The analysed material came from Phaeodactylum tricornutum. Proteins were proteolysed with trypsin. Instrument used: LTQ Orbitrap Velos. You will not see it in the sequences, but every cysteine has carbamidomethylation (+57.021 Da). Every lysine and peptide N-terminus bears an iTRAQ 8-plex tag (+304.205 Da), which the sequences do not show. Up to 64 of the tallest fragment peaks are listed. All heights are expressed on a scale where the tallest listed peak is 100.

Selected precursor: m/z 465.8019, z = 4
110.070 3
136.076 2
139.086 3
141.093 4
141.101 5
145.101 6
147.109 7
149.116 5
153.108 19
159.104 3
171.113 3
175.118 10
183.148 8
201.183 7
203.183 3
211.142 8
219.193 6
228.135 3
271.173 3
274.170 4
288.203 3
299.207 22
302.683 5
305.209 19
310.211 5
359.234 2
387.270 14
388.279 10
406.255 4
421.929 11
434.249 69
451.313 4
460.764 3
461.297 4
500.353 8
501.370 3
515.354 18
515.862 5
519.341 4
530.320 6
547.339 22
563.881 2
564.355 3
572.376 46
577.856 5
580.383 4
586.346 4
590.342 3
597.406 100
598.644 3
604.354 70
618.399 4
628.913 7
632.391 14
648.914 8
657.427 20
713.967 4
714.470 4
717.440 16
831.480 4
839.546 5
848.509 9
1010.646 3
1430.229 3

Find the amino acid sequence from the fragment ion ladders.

For the precursor at m/z 465.8019 in charge state 4+, the neutral mass is 1859.178 Da.

y ions: C-terminus first, starting mass water plus a proton (19.018):
y1 175.118: +156.100 = R
y2 288.203: +113.085 = L/I
y3 387.270: +99.067 = V
y4 500.353: +113.083 = L/I
y5 597.406: +97.053 = P
Going from the last y ion to the whole peptide (MH+): 1262.78 = a stretch of undetermined residues

The b-ion series, read from the N-terminus, with a start of 1.007 (one proton):
b1 434.249: +433.242 = E with the terminal +304.21
b2 547.339: +113.090 = L/I
b3 604.354: +57.015 = G
b4 717.440: +113.086 = L/I
b5 831.480: +114.040 = N

Across the two ladders, b 831.480 to the complement of y 597.406: 432.31 = K(+304.21)

The peptide in the match is EIGINKPIVIR, at 1859.182 Da by calculation. The mass differences alone cannot distinguish L from I.

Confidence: very strong
Assigned peaks:
171.113  int IG
175.118  y1
183.148  int PI-CO
211.142  int PI
228.135  int IN
271.173  y2-NH3
288.203  y2
299.207  y5^2
305.209  whole tag
310.211  int PIV
387.270  y3
406.255  a1
434.249  b1
461.297  prec-H2O^4
500.353  y4
515.354  y6^2
519.341  a2
547.339  b2
572.376  y7^2
580.383  y5-NH3
586.346  b3-H2O
597.406  y5
604.354  b3
628.913  y8^2
632.391  b6^2
648.914  y9-NH3^2
657.427  y9^2
713.967  y10^2
714.470  y10^2 M+1
717.440  b4
831.480  b5